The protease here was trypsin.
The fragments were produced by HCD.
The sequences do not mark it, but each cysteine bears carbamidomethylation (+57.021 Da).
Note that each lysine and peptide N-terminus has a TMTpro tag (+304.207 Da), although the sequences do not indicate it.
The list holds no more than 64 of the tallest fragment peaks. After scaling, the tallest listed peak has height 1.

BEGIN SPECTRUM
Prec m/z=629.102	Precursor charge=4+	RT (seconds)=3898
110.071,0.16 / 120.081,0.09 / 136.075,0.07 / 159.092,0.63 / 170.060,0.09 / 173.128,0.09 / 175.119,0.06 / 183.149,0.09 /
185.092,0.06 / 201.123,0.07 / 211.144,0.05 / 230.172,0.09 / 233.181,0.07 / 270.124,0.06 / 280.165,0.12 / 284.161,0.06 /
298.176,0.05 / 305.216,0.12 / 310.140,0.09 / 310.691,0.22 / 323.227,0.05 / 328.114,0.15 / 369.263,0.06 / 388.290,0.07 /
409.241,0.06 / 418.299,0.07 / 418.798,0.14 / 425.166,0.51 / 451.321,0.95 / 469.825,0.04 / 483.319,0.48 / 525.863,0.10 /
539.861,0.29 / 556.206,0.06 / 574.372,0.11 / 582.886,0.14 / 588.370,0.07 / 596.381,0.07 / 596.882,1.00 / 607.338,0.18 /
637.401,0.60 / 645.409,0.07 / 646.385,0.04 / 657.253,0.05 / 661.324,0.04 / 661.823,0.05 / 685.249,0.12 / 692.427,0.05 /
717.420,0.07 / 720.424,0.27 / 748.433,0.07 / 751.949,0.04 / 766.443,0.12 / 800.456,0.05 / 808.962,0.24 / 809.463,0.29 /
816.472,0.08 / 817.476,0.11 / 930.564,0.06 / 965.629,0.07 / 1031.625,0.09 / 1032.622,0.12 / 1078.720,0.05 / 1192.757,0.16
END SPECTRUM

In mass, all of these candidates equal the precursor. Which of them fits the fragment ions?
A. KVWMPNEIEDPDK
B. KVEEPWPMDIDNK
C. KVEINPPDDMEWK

KVEINPPDDMEWK, choice C.

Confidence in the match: firm
Assigned peaks: immonium W at 159.092, tag ion at 305.216, internal PPD at 310.140, y_2-NH3^2+ at 310.691, internal PDD at 328.114, b_1^2+ at 369.263, b_2^2+ at 418.798, internal PPDD at 425.166, y_1 at 451.321, b_3^2+ at 483.319, b_4^2+ at 539.861, internal PPDDM at 556.206, b_5-NH3^2+ at 588.370, b_5^2+ at 596.882, y_2 at 637.401, b_6^2+ at 645.409, y_8^2+ at 661.324, y_8^2+ 13C at 661.823, internal PPDDME at 685.249, y_3-H2O at 748.433, y_3 at 766.443, b_9-NH3^2+ at 800.456, b_9^2+ at 808.962, b_9^2+ 13C at 809.463, b_3 at 965.629, b_4 at 1078.720, b_5 at 1192.757